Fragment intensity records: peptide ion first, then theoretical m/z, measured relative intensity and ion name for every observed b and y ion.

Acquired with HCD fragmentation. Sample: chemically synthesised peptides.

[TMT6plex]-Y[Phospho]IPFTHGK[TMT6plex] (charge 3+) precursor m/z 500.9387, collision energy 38
285.68 60 y3^2+
336.21 15 y4^2+
376.28 10 y1
409.74 1 y5^2+
433.30 100 y2
458.27 7 y6^2+
473.20 23 b1
514.81 1 y7^2+
534.76 2 b6^2+
570.36 29 y3
586.28 81 b2
671.40 10 y4
683.34 6 b3
818.47 2 y5
830.41 17 b4
915.52 3 y6
931.45 5 b5

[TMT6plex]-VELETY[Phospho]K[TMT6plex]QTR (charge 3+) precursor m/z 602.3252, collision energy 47
175.12 72 y1
276.17 24 y2
329.24 58 b1
381.25 3 y4^2+
404.23 12 y3
458.28 100 b2
502.76 1 y5^2+
553.28 3 y6^2+
571.37 32 b3
674.35 4 y8^2+
700.41 27 b4
761.48 2 y4
765.40 2 b8^2+
801.46 10 b5
1044.49 2 b6
1105.56 2 y6

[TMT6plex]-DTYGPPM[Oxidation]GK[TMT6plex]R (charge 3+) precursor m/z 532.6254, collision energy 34
175.12 24 y1
295.20 13 y3^2+
345.20 30 b1
446.24 13 b2
465.77 7 y6^2+
494.28 11 y7^2+
575.82 11 y8^2+
609.31 18 b3
626.34 37 y9^2+
666.33 100 b4
711.38 14 b9^2+

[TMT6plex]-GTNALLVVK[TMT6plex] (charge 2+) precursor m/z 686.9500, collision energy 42
287.19 21 b1
376.28 77 y1
388.24 18 b2
475.34 53 y2
502.28 50 b3
573.32 82 b4
574.41 34 y3
686.40 100 b5
799.49 70 b6
871.62 6 y6
898.56 31 b7
985.66 2 y7
997.62 10 b8
1086.71 2 y8

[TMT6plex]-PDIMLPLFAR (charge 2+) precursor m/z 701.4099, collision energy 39
175.12 60 y1
246.16 8 y2
393.22 5 y3
442.25 100 b2
506.31 1 y4
555.33 27 b3
603.36 25 y5
686.37 61 b4
716.45 10 y6
799.46 68 b5
847.49 20 y7
896.51 6 b6
960.57 58 y8
1009.60 19 b7
1075.60 7 y9
1156.66 5 b8
1227.70 10 b9

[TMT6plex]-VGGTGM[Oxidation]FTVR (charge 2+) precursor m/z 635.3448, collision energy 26
175.12 75 y1
274.19 10 y2
329.24 100 b1
386.26 17 b2
443.28 8 b3
522.30 8 y4
544.33 10 b4
601.35 7 b5
748.39 22 b6
827.41 5 y7
884.43 8 y8
895.45 18 b7
941.45 89 y9
996.50 23 b8
1095.57 32 b9

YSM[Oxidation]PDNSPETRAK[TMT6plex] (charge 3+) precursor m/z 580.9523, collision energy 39
251.10 3 b2
352.73 12 y4^2+
376.28 3 y1
398.14 2 b3
447.31 3 y2
465.78 9 y6^2+
509.30 6 y7^2+
566.32 30 y8^2+
623.83 11 y9^2+
672.36 100 y10^2+
704.46 1 y4
745.88 2 y11^2+
789.39 2 y12^2+
930.56 2 y6

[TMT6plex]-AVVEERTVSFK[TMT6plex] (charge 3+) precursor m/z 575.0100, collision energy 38
262.18 2 y2^2+
301.21 42 b1
305.69 1 y3^2+
376.28 50 y1
400.28 44 b2
457.27 25 b6^2+
483.80 30 y6^2+
499.34 42 b3
507.79 5 b7^2+
523.34 36 y2
548.32 100 y7^2+
557.33 2 b8^2+
600.84 5 b9^2+
610.38 74 y3
612.84 2 y8^2+
628.39 74 b4
662.38 8 y9^2+
674.38 2 b10^2+
709.44 19 y4
711.91 10 y10^2+
757.43 19 b5
810.49 23 y5

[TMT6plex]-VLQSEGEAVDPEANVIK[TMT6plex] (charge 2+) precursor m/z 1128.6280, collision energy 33
329.24 41 b1
376.28 50 y1
442.32 26 b2
489.36 28 y2
570.38 27 b3
588.43 10 y3
657.41 13 b4
702.47 11 y4
773.51 17 y5
786.46 21 b5
843.48 9 b6
902.55 1 y6
972.52 22 b7
999.60 100 y7
1043.56 26 b8
1114.63 19 y8
1142.63 18 b9
1213.70 6 y9
1257.65 66 b10
1284.74 6 y10
1413.78 3 y11
1470.80 5 y12
1483.75 2 b12
1599.84 2 y13
1668.83 1 b14
1686.87 2 y14
1928.02 2 y16

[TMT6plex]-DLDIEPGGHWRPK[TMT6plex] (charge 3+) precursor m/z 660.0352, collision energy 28
345.20 9 b1
376.28 4 y1
408.26 3 y4^2+
458.28 4 b2
473.33 12 y2
476.79 2 y5^2+
505.30 2 y6^2+
573.31 41 b3
582.34 100 y8^2+
646.86 8 y9^2+
675.34 3 b10^2+
686.39 6 b4
703.40 58 y10^2+
753.39 8 b11^2+
760.91 7 y11^2+
815.43 39 b5
817.45 17 y12^2+
912.49 28 b6
1026.53 3 b8
1163.66 3 y8

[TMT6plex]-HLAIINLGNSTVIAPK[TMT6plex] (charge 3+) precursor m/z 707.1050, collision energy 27
237.17 5 y2^2+
272.69 1 y3^2+
332.72 2 b4^2+
367.23 2 b1
376.28 7 y1
389.26 3 b5^2+
446.28 22 b6^2+
473.33 100 y2
480.31 2 b2
502.83 15 b7^2+
531.34 12 b8^2+
544.37 52 y3
551.35 4 b3
588.36 26 b9^2+
631.87 25 b10^2+
657.45 73 y4
682.40 14 b11^2+
731.93 15 b12^2+
756.52 17 y5
777.52 10 b5
788.47 14 b13^2+
823.99 6 b14^2+
857.57 7 y6
891.56 6 b6
944.60 3 y7
1004.65 6 b7
1058.64 1 y8
1061.67 4 b8
1115.66 2 y9
1175.71 2 b9

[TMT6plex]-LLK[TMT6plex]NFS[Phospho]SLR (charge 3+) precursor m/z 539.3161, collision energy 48
175.12 100 y1
288.20 10 y2
343.25 62 b1
375.24 9 y3
407.30 30 b3^2+
456.34 25 b2
464.32 30 b4^2+
537.86 4 b5^2+

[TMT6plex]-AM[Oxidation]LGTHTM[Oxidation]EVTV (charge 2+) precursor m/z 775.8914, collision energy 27
219.13 2 y2
428.73 1 b6^2+
479.25 4 b7^2+
552.77 12 b8^2+
561.33 1 b3
594.28 2 y5
617.29 56 b9^2+
666.83 100 b10^2+
695.33 6 y6
717.35 31 b11^2+
719.40 3 b5
832.39 1 y7
856.45 6 b6
957.50 3 b7